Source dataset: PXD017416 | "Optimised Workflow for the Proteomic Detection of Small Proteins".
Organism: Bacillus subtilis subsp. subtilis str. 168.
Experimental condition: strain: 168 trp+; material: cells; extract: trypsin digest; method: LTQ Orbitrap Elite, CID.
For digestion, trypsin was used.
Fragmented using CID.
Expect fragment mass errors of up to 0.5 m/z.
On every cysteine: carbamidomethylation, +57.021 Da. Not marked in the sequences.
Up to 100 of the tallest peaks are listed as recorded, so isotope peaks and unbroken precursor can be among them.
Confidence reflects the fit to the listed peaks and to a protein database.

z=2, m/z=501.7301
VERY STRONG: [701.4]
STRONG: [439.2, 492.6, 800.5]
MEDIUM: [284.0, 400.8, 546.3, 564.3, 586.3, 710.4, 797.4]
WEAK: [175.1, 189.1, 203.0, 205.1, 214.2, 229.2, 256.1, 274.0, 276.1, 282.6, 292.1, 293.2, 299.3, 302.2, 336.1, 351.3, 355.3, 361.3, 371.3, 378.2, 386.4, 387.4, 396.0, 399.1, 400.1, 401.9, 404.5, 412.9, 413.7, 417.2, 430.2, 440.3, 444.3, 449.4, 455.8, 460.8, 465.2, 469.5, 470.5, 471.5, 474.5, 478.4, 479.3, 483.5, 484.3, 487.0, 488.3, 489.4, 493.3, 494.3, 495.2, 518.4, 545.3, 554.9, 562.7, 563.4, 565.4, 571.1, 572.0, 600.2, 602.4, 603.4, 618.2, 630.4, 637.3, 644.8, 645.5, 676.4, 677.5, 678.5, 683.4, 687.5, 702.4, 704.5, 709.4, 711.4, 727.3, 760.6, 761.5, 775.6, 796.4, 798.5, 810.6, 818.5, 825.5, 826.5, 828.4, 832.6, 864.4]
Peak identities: 701.4 is y5+, 492.6 is precursor-H2O++, 800.5 is y6+, 439.2 is y3+, 586.3 is y4+, 284.0 is b3-H2O+, 564.3 is b5+, 546.3 is b5-H2O+, 400.8 is y6++, 276.1 is y2+, 417.2 is b4+, 709.4 is b6-H2O+, 399.1 is b4-H2O+, 302.2 is b3+, 565.4 is b5+ isotope, 444.3 is y7++, 727.3 is b6+, 828.4 is b7+, 683.4 is y5-H2O+, 400.1 is b4-H2O+ isotope, 440.3 is y3+ isotope, 702.4 is y5+ isotope
Matches:
- DSVDFYTR (prob. 0.99)
Formula: C44H63N11O16
Error: +0.2 ppm
Bond coverage: 7 of 7
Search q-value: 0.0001
Protein match: Malonate-semialdehyde dehydrogenase (iolA, P42412)
Taxon: Bacillus subtilis
Measured neutral mass: 1001.446 Da
Residues whose order the peaks leave open: none